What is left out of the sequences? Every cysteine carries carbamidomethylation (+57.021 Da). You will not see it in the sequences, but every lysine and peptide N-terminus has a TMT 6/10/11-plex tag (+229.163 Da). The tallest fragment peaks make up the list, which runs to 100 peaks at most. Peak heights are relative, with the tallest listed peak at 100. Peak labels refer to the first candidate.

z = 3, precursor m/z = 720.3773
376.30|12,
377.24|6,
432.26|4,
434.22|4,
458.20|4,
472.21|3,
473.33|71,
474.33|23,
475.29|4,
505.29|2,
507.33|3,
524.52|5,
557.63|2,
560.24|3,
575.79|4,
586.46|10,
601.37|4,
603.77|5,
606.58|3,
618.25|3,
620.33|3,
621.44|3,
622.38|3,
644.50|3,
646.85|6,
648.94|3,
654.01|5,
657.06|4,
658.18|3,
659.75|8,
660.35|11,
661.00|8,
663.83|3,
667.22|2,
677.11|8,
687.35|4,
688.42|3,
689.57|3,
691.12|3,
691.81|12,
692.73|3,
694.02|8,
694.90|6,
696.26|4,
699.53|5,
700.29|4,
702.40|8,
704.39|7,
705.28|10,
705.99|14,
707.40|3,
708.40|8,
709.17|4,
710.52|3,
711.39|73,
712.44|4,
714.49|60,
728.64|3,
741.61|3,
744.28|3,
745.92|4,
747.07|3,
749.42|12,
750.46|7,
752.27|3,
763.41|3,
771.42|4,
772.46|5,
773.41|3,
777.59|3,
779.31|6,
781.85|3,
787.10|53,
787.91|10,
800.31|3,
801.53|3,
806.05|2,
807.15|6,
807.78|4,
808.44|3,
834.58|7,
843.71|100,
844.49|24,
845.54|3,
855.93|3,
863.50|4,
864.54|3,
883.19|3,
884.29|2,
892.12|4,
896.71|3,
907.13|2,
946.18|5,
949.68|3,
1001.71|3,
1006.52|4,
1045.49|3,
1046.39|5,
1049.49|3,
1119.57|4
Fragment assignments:
376.30,y1 +K
473.33,y2 +P
586.46,y3 +I
749.42,y4 +Y
707.40,b4
1049.49,b8
705.28,b11^2+ +TCV
787.10,b12^2+ +Y
843.71,b13^2+ +I
714.49,p-H2O^3+
474.33,y2 M+1
750.46,y4 M+1
Top hit: EGYQGDGLTCVYIPK isolated at M+1 (confidence 0.35); else anything else (confidence 0.65)
Observed mass: 2158.110 Da (M+1 peak)

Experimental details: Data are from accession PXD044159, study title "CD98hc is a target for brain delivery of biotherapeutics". Sample species: Homo sapiens. Enzyme used for proteolysis: trypsin. Acquired on Orbitrap Fusion with CID. Fragment tolerance: 0.5 m/z.